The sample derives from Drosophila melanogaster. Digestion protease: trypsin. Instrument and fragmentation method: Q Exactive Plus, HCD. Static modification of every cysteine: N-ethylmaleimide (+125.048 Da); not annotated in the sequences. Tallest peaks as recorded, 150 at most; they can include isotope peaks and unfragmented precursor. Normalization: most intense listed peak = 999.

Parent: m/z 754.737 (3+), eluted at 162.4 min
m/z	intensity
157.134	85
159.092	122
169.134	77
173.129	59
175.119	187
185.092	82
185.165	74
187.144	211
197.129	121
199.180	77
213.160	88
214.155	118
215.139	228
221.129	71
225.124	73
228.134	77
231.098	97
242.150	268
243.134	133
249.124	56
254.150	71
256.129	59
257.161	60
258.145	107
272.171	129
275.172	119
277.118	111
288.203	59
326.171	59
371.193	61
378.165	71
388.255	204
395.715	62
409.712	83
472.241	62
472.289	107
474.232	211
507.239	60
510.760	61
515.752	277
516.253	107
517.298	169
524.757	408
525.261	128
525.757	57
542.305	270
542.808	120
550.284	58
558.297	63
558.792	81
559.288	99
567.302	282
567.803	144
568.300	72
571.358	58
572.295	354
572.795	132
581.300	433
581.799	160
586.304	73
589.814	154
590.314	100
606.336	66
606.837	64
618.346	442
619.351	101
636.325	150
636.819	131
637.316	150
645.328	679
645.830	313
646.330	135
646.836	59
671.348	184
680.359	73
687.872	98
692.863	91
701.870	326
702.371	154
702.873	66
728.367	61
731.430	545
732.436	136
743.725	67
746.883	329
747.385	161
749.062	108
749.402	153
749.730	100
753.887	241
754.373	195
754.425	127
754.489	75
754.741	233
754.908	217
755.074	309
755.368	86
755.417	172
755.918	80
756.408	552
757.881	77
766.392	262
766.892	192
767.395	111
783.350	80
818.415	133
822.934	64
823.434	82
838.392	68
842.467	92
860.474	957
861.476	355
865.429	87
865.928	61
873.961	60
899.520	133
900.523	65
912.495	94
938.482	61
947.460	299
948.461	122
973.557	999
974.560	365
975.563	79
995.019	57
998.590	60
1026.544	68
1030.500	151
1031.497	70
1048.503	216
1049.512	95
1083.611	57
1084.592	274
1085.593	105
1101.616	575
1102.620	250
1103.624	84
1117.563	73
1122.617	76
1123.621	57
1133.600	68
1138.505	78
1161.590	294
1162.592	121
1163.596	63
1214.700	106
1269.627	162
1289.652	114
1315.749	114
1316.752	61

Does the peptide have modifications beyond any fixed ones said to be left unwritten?
No, nothing to report.

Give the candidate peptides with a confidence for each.
KREQEFETLQLEITELQK - 99%

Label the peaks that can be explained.
- 973.557: y8
- 860.474: y7
- 645.328: b10(2+)
- 1101.616: y9
- 731.430: y6
- 618.346: y5
- 581.300: b9(2+)
- 524.757: b8(2+)
- 974.560: y8 iso1
- 861.476: y7 iso1
- 572.295: b9-H2O(2+)
- 701.870: b11(2+)
- 645.830: b10(2+) iso1
- 755.074: p(3+) iso1
- 947.460: b7
- 1161.590: b9
- 515.752: b8-H2O(2+)
- 1084.592: y9-NH3
- 542.305: b4
- 242.150: int(LQ)
- 766.392: b12(2+)
- 1102.620: y9 iso1
- 754.741: p(3+)
- 215.139: int(TL)
- 1048.503: b8
- 187.144: int(TL-CO)
- 474.232: b7(2+)
- 388.255: y3
- 766.892: b12(2+) iso1
- 671.348: b5
- 517.298: y4
- 581.799: b9(2+) iso1
- 702.371: b11(2+) iso1
- 749.402: p-NH3(3+) iso1
- 1030.500: b8-H2O
- 636.325: b10-H2O(2+)
- 732.436: y6 iso1
- 646.330: b10(2+) iso2
- 818.415: b6
- 243.134: int(LE)
- 572.795: b9-H2O(2+) iso1
- 525.261: b8(2+) iso1
- 948.461: b7 iso1
- 197.129: int(TL-H2O)
- 1162.592: b9 iso1
- 275.172: y2
- 214.155: int(LQ-CO)
- 1315.749: y11
- 1289.652: b10
- 277.118: int(EF)
- 767.395: b12(2+) iso2
- 749.062: p-NH3(3+)
- 258.145: y2-NH3
- 516.253: b8-H2O(2+) iso1
- 1214.700: y10
- 1085.593: y9-NH3 iso1
- 619.351: y5 iso1
- 749.730: p-NH3(3+) iso2
- 231.098: int(ET)
- 1049.512: b8 iso1
- 842.467: y7-H2O
- 692.863: b11-H2O(2+)
- 1103.624: y9 iso2
- 409.712: b6(2+)
- 823.434: b13(2+) iso1
- 975.563: y8 iso2
- 757.881: b12-NH3(2+)
- 225.124: int(LE-H2O)
- 378.165: int(FET)
- 1031.497: b8-H2O iso1
- 1133.600: a9
- 702.873: b11(2+) iso2
- 822.934: b13(2+)
- 1163.596: b9 iso2
- 472.241: int(ETLQ)
- 371.193: int(QLE)
- 1316.752: y11 iso1
- 257.161: y2-H2O
- 646.836: b10(2+) iso3
- 1083.611: y9-H2O
- 249.124: int(EF-CO)

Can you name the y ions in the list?
y2, y3, y4, y5, y6, y7, y8, y9, y10 and y11.

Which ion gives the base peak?
The signal at m/z 973.557 is annotated y8: the last 8 residues (LEITELQK), charge 1+.

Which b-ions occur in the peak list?
b4, b5, b6, b7, b8, b9, b10, b11, b12 and b13.